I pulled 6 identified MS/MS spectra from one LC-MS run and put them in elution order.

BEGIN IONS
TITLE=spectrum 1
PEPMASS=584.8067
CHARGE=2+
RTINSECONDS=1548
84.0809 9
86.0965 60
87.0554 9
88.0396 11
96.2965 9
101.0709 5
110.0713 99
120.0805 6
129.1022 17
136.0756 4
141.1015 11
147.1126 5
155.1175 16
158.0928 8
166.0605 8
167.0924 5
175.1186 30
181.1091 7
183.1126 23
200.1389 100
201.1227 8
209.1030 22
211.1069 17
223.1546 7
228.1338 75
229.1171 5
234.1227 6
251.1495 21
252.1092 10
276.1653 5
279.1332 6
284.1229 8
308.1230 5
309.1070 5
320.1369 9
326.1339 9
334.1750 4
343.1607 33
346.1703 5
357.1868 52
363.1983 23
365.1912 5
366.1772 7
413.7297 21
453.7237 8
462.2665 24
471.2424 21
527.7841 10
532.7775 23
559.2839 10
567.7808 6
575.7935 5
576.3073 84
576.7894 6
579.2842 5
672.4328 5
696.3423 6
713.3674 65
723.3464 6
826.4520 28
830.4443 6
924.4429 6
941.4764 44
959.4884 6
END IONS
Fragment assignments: 175.1186 is y1, 276.1653 is y2, 363.1983 is y3, 462.2665 is y4, 576.3073 is y5, 713.3674 is y6, 357.1868 is y6^2, 826.4520 is y7, 413.7297 is y7^2, 941.4764 is y8, 471.2424 is y8^2, 527.7841 is y9^2, 228.1338 is b2, 343.1607 is b3, 158.0928 is y1-17, 346.1703 is y3-17, 559.2839 is y5-17, 696.3423 is y6-17, 924.4429 is y8-17, 211.1069 is b2-17, 326.1339 is b3-17, 87.0554 is a1, 200.1389 is a2, 201.1227 is internal LD-28, 223.1546 is internal LH-28, 229.1171 is internal LD, 251.1495 is internal LH, 252.1092 is internal HN, 365.1912 is internal LHN, 366.1772 is internal DLH, 86.0965 is immonium L/I, 88.0396 is immonium D, 110.0713 is immonium H
Putative peptide: NLDLHNVSTR
Conf.: 99%
Calculated mass: 1167.5996 Da
Precursor mass error: -0.7 ppm
Source protein: Protein-L-isoaspartate O-methyltransferase (pcm, P0A7A6)
Observed mass: 1167.599 Da

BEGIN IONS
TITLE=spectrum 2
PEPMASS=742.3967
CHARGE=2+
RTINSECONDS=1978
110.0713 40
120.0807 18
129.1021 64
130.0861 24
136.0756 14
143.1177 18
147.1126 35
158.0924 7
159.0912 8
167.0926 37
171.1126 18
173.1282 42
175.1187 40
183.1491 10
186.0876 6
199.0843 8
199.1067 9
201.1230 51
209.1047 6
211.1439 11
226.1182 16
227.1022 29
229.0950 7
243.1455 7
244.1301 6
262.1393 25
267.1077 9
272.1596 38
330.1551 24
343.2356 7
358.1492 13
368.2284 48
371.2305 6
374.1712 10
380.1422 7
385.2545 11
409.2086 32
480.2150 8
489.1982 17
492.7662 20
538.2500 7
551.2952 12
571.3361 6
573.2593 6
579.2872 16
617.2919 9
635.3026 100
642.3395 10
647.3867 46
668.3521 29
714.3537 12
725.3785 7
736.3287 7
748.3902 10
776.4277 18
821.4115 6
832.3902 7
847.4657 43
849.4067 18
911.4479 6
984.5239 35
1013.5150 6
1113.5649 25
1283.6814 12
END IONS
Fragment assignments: 175.1187 is y1, 647.3867 is y5, 776.4277 is y6, 847.4657 is y7, 984.5239 is y8, 492.7662 is y8^2, 1113.5649 is y9, 1283.6814 is y11, 642.3395 is y11^2, 201.1230 is b2, 272.1596 is b3, 371.2305 is b4, 158.0924 is y1-17, 173.1282 is a2, 343.2356 is a4, 110.0713 is immonium H, 136.0756 is immonium Y
Putative peptide: TVAVEHAEPVYLR
Conf.: 99%
Calculated mass: 1482.7831 Da
Precursor mass error: -2.8 ppm
Source protein: tRNA threonylcarbamoyladenosine biosynthesis protein TsaB (tsaB, P76256)
Observed mass: 1482.779 Da
Likely also present: KNNSEYIPEFDK, 2+, precursor 742.36. Ions: 147.1126 is y1, 243.1455 is b2, 262.1393 is y2, 409.2086 is y3, 538.2500 is y4, 573.2593 is b5, 635.3026 is y5, 736.3287 is b6, 748.3902 is y6, 849.4067 is b7, 911.4479 is y7

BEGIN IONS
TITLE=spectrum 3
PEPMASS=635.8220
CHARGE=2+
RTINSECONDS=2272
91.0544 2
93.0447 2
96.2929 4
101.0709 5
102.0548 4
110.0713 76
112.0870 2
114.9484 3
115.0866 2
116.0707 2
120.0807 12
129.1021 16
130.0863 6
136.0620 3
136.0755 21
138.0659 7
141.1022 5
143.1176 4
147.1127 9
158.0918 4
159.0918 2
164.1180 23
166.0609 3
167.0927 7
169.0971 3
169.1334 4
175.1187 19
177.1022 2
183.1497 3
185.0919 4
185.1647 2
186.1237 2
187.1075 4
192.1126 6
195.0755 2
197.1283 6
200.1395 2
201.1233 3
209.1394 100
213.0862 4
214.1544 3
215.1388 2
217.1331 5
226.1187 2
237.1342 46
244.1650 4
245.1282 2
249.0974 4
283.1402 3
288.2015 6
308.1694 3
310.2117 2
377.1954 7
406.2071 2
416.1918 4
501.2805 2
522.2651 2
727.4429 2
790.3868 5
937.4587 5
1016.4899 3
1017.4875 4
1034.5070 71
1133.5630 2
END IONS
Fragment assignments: 175.1187 is y1, 377.1954 is y3, 790.3868 is y7, 937.4587 is y8, 1034.5070 is y9, 237.1342 is b2, 158.0918 is y1-17, 1016.4899 is y9-18, 1017.4875 is y9-17, 209.1394 is a2, 169.1334 is internal VP-28, 197.1283 is internal VP, 217.1331 is internal PF-28, 245.1282 is internal PF, 416.1918 is internal PFGN, 102.0548 is immonium E, 110.0713 is immonium H, 112.0870 is immonium R-17, 120.0807 is immonium F
Putative peptide: HVPFGNIEAMR
Conf.: 99%
Calculated mass: 1269.6288 Da
Precursor mass error: +0.5 ppm
Source protein: Putrescine aminotransferase (patA, Q8XAN1)
Observed mass: 1269.629 Da

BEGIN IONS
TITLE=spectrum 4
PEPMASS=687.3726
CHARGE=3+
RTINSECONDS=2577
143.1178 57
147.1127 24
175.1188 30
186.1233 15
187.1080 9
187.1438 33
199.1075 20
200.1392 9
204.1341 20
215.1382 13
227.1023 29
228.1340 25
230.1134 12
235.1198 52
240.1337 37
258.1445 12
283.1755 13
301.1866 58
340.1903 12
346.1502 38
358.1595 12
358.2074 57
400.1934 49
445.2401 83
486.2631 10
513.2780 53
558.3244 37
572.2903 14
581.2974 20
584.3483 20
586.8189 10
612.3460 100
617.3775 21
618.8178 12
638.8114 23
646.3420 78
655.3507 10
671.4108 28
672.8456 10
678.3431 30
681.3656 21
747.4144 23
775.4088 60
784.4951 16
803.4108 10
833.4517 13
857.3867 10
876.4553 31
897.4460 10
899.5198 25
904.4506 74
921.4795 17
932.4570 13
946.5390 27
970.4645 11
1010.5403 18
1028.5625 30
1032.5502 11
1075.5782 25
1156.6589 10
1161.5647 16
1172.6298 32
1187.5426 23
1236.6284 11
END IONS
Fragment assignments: 147.1127 is y1, 204.1341 is y2, 301.1866 is y3, 358.2074 is y4, 445.2401 is y5, 558.3244 is y6, 671.4108 is y7, 784.4951 is y8, 899.5198 is y9, 1028.5625 is y10, 1156.6589 is y11, 400.1934 is b3, 513.2780 is b4, 612.3460 is b5, 775.4088 is b6, 904.4506 is b7, 1032.5502 is b8, 581.2974 is b9^2, 638.8114 is b10^2, 186.1233 is y2-18, 187.1080 is y2-17, 283.1755 is y3-18, 572.2903 is b9-18^2, 584.3483 is a5, 747.4144 is a6, 876.4553 is a7, 681.3656 is precursor-18^3, 240.1337 is internal EK-18, 258.1445 is internal EK, 358.1595 is internal EDL
Putative peptide: RQDLVYEKEDLLISGPGK
Conf.: 99%
Calculated mass: 2059.0950 Da
Precursor mass error: +0.5 ppm
Source protein: NADH-quinone oxidoreductase subunit I (nuoI, P0AFD8)
Observed mass: 2059.096 Da

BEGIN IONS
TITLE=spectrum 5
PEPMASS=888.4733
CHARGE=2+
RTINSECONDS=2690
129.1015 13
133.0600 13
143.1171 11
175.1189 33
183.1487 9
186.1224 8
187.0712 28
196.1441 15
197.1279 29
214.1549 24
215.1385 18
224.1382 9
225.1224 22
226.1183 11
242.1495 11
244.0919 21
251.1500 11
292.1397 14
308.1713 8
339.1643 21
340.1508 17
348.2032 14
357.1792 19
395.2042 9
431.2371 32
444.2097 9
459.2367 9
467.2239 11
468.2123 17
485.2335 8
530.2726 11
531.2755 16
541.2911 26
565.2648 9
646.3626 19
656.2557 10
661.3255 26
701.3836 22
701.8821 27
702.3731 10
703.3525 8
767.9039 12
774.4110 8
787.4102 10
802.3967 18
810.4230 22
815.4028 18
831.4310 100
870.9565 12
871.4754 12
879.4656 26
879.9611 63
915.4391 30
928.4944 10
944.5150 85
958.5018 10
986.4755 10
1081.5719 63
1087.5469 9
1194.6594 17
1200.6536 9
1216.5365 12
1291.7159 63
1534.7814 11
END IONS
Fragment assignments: 175.1189 is y1, 431.2371 is y5, 661.3255 is y7, 774.4110 is y8, 831.4310 is y9, 944.5150 is y10, 1081.5719 is y11, 541.2911 is y11^2, 1194.6594 is y12, 1291.7159 is y13, 646.3626 is y13^2, 1534.7814 is y15, 767.9039 is y15^2, 242.1495 is b2, 357.1792 is b3, 485.2335 is b4, 701.3836 is y14-18^2, 701.8821 is y14-17^2, 224.1382 is b2-18, 225.1224 is b2-17, 339.1643 is b3-18, 340.1508 is b3-17, 467.2239 is b4-18, 468.2123 is b4-17, 565.2648 is b5-17, 815.4028 is b7-17, 928.4944 is b8-17, 214.1549 is a2, 879.4656 is precursor-18^2, 879.9611 is precursor-17^2, 197.1279 is internal IT-18, 215.1385 is internal IT, 226.1183 is internal QP, 244.0919 is internal DQ, 251.1500 is internal LH, 308.1713 is internal HLG, 348.2032 is internal PLH
Putative peptide: QIDQPLHLGITEAGGAR
Conf.: 99%
Calculated mass: 1774.9326 Da
Precursor mass error: -0.3 ppm
Source protein: 4-hydroxy-3-methylbut-2-en-1-yl diphosphate synthase (flavodoxin) (ispG, P62622)
Observed mass: 1774.932 Da

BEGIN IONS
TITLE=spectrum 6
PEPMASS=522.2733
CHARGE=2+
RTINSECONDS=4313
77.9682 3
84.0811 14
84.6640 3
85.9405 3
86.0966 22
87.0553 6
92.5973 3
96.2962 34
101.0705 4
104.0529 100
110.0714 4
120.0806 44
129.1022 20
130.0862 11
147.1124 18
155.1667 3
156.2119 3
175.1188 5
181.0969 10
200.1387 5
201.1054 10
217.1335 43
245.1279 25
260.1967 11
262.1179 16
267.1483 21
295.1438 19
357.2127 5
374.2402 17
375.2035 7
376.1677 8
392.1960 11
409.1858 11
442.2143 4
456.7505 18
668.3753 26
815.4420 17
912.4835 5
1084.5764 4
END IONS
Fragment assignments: 147.1124 is y1, 260.1967 is y2, 374.2402 is y3, 668.3753 is y5, 815.4420 is y6, 456.7505 is y7^2, 376.1677 is b3, 129.1022 is y1-18, 130.0862 is y1-17, 357.2127 is y3-17, 201.1054 is a2, 217.1335 is internal PF-28, 245.1279 is internal PF, 262.1179 is internal FN, 267.1483 is internal FF-28, 295.1438 is internal FF, 375.2035 is internal FNL, 392.1960 is internal PFF, 409.1858 is internal FFN, 442.2143 is internal FFF, 84.0811 is immonium K-17, 86.0966 is immonium L/I, 87.0553 is immonium N, 104.0529 is immonium M, 120.0806 is immonium F
Putative peptide: MPFFFNLK
Conf.: 99%
Calculated mass: 1042.5310 Da
Precursor mass error: +1.0 ppm
Source protein: Quinone-dependent D-lactate dehydrogenase (dld, P06149)
Observed mass: 1042.532 Da

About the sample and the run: Organism: Escherichia coli. Peptides were produced with trypsin as the protease. For these measurements the instrument was Q Exactive and fragmentation was done by HCD.